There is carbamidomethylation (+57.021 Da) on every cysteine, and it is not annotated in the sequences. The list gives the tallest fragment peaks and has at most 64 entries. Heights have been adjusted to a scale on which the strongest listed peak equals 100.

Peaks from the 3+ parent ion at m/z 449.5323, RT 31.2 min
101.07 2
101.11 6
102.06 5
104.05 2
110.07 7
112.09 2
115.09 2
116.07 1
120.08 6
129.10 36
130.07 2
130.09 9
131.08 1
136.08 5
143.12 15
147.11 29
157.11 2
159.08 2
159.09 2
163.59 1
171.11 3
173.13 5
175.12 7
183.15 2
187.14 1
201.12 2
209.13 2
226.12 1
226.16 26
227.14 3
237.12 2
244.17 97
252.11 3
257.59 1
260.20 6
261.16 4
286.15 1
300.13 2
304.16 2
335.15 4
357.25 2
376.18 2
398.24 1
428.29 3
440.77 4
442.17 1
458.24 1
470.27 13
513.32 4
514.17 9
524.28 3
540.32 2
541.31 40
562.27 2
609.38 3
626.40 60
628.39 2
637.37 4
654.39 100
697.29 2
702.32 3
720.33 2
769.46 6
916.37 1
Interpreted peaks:
m/z 147.11: y1 +K
m/z 261.16: y2 +N
m/z 131.08: y2^2+
m/z 376.18: y3 +D
m/z 562.27: y4 +W
m/z 720.33: y6 +GT
m/z 252.11: b2 +HN
m/z 514.17: b4 +M(ox)D
m/z 257.59: b4^2+
m/z 129.10: y1-H2O
m/z 130.09: y1-NH3
m/z 702.32: y6-H2O
m/z 335.15: b3-CH4SO
m/z 101.11: imm(K)
m/z 104.05: imm(M)
m/z 110.07: imm(H)
m/z 159.09: imm(W)
Match: HNM(ox)DIGTWDNK
Conf.: 90%
Calculated mass: 1345.5721 Da | Intensity explained: 21% | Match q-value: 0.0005

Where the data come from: The sample comes from Homo sapiens. Sample conditions: time: 7 h; method: label-free. Proteins were cut into peptides with trypsin. Fragmentation: HCD.